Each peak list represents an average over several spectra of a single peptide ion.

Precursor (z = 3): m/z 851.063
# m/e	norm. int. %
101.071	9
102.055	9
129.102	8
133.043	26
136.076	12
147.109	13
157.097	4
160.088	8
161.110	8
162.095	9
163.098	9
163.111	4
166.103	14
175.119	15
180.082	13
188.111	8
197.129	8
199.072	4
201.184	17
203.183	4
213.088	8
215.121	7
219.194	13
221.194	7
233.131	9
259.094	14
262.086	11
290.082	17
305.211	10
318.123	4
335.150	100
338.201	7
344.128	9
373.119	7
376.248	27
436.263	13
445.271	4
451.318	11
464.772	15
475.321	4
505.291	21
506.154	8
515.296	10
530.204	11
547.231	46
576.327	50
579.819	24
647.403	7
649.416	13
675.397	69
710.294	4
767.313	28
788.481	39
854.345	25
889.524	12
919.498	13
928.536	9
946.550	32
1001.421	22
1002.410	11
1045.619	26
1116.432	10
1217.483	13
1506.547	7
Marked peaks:
  335.150 y2
  675.397 b4
  576.327 b3
  547.231 y4
  788.481 b5
  946.550 b7
  767.313 y6
  376.248 b1
  1045.619 b8
  133.043 C(cam) immonium
  854.345 y7
  1001.421 y8
  505.291 b2
  290.082 int(C[Carbamidomethyl]E)
  175.119 y1
  1217.483 y10
  136.076 Y immonium
  889.524 b6
  262.086 int(C[Carbamidomethyl]E-CO)
  530.204 y4-NH3
  1002.410 y8 M+1
  305.211 intact tag
  1116.432 y9
  102.055 E immonium
  928.536 b7-H2O
  129.102 int(GV-CO)
  506.154 int(C[Carbamidomethyl]ETD)
  213.088 int(PD)
  1506.547 y12
  373.119 int(PDC[Carbamidomethyl])
  647.403 a4
  710.294 y5
  157.097 int(GV)
  318.123 y2-NH3
Possible sequences: {"[iTRAQ8plex]-AEAVITGVC[Carbamidomethyl]ETDFSGYPDC[Carbamidomethyl]R": "near certain, 99%"}
Modifications: an iTRAQ 8-plex tag on the N-terminus, carbamidomethylation on C9 and carbamidomethylation on C19
Chemical formula: C101[13C]7H167N28[15N]O38S2
Share of listed intensity explained: 70%

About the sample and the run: The biological source of the sample is Escherichia coli. The method of fragmentation was HCD.